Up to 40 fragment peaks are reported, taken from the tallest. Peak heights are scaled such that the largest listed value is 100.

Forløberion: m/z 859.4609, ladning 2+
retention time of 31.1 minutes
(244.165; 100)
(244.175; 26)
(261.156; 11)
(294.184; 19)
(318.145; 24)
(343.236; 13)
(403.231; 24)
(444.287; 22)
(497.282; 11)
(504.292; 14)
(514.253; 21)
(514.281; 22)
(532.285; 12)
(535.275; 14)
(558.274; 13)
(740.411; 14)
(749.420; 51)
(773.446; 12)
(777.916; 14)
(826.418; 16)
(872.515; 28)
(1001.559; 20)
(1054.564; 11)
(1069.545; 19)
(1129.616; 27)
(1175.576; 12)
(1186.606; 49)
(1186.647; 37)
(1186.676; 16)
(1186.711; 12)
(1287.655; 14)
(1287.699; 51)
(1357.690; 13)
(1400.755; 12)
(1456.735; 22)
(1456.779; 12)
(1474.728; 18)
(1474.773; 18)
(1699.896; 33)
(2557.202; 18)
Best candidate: YGPLTGQEVTEVTVPK
Est. probability: 99%
Modified residues: none
Formula: C77H124N18O26
Intensity explained: 56%
Cleavages seen: 13 of 15
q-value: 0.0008
Order taken from the database: T10-E11, P15-K16
Annotation: 244.165 y2, 318.145 b3, 343.236 y3, 444.287 y4, 532.285 b5, 740.411 y14-H2O++, 749.420 y14++, 773.446 y7, 777.916 y15++, 872.515 y8, 1001.559 y9, 1129.616 y10, 1175.576 b11, 1186.647 y11, 1287.699 y12, 1357.690 b13-H2O, 1400.755 y13, 1456.735 b14-H2O, 1474.728 b14

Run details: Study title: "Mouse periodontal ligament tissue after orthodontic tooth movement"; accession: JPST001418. The sample derives from Mus musculus. PFA-fixed, EDTA-decalcified cryosections, laser microdissection; SDS extraction, in-gel trypsin digestion; nanoLC C18 40-min gradient on TripleTOF 5600+, data-dependent acquisition, triplicate injections; Mascot search, spectral counting. Digestion protease: trypsin. The data come from TripleTOF 5600.